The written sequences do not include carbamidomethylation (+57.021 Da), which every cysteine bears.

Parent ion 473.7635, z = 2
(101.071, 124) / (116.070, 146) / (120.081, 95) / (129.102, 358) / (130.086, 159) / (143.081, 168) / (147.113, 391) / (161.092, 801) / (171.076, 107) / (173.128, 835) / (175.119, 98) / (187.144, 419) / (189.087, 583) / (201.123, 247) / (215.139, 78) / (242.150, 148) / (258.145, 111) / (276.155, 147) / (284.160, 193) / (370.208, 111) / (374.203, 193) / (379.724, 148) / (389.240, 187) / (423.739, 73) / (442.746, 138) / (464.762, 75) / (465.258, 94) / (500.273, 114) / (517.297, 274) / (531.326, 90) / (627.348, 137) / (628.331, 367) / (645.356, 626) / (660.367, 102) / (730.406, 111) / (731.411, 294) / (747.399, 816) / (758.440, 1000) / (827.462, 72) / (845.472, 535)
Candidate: TSLQQLEK
Certainty: confident, 99%
PTMs: none
Theoretical neutral mass: 945.5131 Da
Error: -0.7 ppm
Order not fixed by the main ion series: none
Identified fragments: 758.44 = y6; 173.13 = int. SL-CO; 161.09 = a2; 645.36 = y5; 189.09 = b2; 845.47 = y7; 147.11 = y1; 628.33 = y5-NH3; 129.10 = y1-H2O; 517.30 = y4; 201.12 = int. SL; 284.16 = b3-H2O; 389.24 = y3; 130.09 = y1-NH3; 242.15 = int. LQ; 379.72 = y6++; 276.16 = y2; 627.35 = y5-H2O; 101.07 = imm(Q); 500.27 = y4-NH3; 370.21 = int. LQQ; 258.15 = y2-H2O; 171.08 = b2-H2O; 464.76 = parent-H2O++; 827.46 = y7-H2O

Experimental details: Digestion enzyme: trypsin. Acquired on Orbitrap Exploris 480 with HCD.